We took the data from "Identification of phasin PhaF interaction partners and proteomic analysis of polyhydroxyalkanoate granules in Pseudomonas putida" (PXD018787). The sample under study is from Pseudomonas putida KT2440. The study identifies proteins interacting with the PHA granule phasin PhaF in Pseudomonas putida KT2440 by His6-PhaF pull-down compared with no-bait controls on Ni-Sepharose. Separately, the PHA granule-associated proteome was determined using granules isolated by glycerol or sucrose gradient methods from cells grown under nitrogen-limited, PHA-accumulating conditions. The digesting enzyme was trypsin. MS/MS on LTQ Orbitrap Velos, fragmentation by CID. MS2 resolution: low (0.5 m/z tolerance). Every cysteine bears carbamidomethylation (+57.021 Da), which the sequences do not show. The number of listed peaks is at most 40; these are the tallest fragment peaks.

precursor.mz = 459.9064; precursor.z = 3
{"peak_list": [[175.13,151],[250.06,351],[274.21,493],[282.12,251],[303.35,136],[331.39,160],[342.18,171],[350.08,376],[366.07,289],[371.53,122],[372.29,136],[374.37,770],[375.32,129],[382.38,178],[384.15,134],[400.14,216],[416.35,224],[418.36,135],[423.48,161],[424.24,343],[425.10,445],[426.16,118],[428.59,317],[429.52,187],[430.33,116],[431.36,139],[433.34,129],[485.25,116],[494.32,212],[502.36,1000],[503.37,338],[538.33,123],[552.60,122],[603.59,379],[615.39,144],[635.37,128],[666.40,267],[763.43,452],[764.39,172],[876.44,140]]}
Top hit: KTFEEQLQAQR
Probability correct: 99%
Close rivals: none
Modifications: none
Theoretical neutral mass: 1376.7048 Da
Mass error: -5.4 ppm
Explained intensity: 40%
Cleavages seen: 6 of 10
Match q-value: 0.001
Source protein: Probable efflux pump outer membrane protein TtgC (ttgC, Q88N32)
Organism: Pseudomonas putida
Neutral mass: 1376.697 Da
What each peak is:
502.36: y4
374.37: y3
763.43: b6
503.37: y4 M+1
382.38: b6 2+
764.39: b6 M+1
175.13: y1
615.39: y5
876.44: b7
372.29: y6 2+
303.35: y2
375.32: y3 M+1
635.37: b5
538.33: b9 2+